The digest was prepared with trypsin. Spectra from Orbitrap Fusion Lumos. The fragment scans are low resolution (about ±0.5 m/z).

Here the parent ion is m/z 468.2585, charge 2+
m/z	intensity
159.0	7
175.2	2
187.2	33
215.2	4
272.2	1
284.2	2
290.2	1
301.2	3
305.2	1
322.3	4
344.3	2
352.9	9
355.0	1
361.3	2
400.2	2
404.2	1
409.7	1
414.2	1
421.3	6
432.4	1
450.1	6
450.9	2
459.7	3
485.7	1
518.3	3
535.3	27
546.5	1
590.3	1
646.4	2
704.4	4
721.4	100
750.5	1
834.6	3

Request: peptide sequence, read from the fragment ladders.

In neutral form, the 2+ precursor at m/z 468.2585 has a mass of 934.502 Da.

y series, reading in from the C-terminus, initial value water plus a proton (19.018):
y1 175.2: +156.2 = R
y2 322.3: +147.1 = F
y3 421.3: +99.0 = V
y4 535.3: +114.0 = N
y5 721.4: +186.1 = W
y6 834.6: +113.2 = L/I
From the last y ion to the whole peptide (MH+): 100.9 = T

matched_peptide = TLWNVFR; calculated_mass = 934.502 Da. Caveat: nothing in these steps tells L from I.

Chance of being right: 0.99
Assignments:
| m/z | ion |
|---|---|
| 159.0 | immonium W |
| 175.2 | y1 |
| 187.2 | a2 |
| 215.2 | b2 |
| 322.3 | y2 |
| 352.9 | y5-NH3 2+ |
| 361.3 | y5 2+ |
| 421.3 | y3 |
| 518.3 | y4-NH3 |
| 535.3 | y4 |
| 704.4 | y5-NH3 |
| 721.4 | y5 |
| 834.6 | y6 |